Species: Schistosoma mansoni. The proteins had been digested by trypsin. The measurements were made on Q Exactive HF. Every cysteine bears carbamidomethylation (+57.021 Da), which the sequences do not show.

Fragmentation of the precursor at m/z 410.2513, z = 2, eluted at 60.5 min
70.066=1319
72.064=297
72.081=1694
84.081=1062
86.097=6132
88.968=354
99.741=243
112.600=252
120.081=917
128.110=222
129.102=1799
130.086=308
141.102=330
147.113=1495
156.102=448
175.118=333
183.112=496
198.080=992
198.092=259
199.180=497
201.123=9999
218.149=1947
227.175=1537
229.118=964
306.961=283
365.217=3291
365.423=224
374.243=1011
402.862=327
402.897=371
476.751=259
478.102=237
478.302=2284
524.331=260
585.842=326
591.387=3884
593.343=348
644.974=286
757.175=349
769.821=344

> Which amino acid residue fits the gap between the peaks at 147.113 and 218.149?
The peaks are 71.036 apart, matching alanine (A) with residue mass 71.037.

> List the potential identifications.
DILLFAK - 99%

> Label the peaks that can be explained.
K-NH3 immonium	84.081
L/I immonium	86.097
F immonium	120.081
y1-H2O	129.102
y1-NH3	130.086
y1	147.113
IL-CO internal	199.180
a2	201.123
y2	218.149
IL internal	227.175
b2	229.118
y3	365.217
LLF internal	374.243
y4	478.302
y5	591.387

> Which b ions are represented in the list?
b2.

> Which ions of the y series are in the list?
y1, y2, y3, y4 and y5.